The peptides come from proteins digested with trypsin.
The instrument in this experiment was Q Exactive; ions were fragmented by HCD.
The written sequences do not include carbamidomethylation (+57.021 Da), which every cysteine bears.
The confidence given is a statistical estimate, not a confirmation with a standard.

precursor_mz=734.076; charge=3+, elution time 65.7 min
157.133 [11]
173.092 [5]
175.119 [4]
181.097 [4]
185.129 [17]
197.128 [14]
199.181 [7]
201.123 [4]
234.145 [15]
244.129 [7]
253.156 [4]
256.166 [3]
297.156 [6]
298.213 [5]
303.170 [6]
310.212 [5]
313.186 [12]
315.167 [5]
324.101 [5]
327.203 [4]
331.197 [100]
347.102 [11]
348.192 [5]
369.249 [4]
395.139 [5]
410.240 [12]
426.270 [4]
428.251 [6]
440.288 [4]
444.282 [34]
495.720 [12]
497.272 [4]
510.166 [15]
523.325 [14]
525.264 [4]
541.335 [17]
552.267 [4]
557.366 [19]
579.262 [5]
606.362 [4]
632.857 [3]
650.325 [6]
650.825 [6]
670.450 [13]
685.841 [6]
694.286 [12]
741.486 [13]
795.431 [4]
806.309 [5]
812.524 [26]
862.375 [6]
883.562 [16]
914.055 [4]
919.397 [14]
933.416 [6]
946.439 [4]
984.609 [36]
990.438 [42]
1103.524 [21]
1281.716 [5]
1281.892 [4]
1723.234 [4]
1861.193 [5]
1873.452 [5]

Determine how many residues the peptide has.
It has 22 residues.

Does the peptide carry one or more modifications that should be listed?
None.

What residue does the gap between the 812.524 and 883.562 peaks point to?
A gap of 71.038 fits alanine (A), residue mass 71.037.

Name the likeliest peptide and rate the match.
1. ALYCADPAAGLITAAALILPSK | 0.99

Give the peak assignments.
| m/z | ion |
|---|---|
| 157.133 | a2 |
| 173.092 | internal TA |
| 185.129 | b2 |
| 234.145 | y2 |
| 244.129 | internal TAA |
| 256.166 | internal AAL |
| 297.156 | internal PAAG |
| 298.213 | internal ALI |
| 313.186 | y3-H2O |
| 315.167 | internal TAAA |
| 324.101 | internal YC |
| 327.203 | internal AAAL |
| 331.197 | y3 |
| 347.102 | internal CAD |
| 348.192 | b3 |
| 369.249 | internal AALI |
| 395.139 | internal YCA |
| 410.240 | internal PAAGL |
| 426.270 | y4-H2O |
| 444.282 | y4 |
| 510.166 | internal YCAD |
| 523.325 | internal PAAGLI |
| 557.366 | y5 |
| 579.262 | b5 |
| 670.450 | y6 |
| 694.286 | b6 |
| 741.486 | y7 |
| 812.524 | y8 |
| 862.375 | b8 |
| 883.562 | y9 |
| 933.416 | b9 |
| 984.609 | y10 |
| 990.438 | b10 |
| 1103.524 | b11 |

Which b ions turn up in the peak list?
b2, b3, b5, b6, b8, b9, b10 and b11.

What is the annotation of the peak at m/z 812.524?
Ion y8 is the peak at m/z 812.524: the last 8 residues (AALILPSK), charge 1+.

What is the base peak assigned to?
The peak at m/z 331.197 comes from y3, that is, the last 3 residues (PSK), charge 1+.

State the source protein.
Metal dependent phosphohydrolase (Cthe_0145, A3DBQ7, Acetivibrio thermocellus), residues 104 to 125.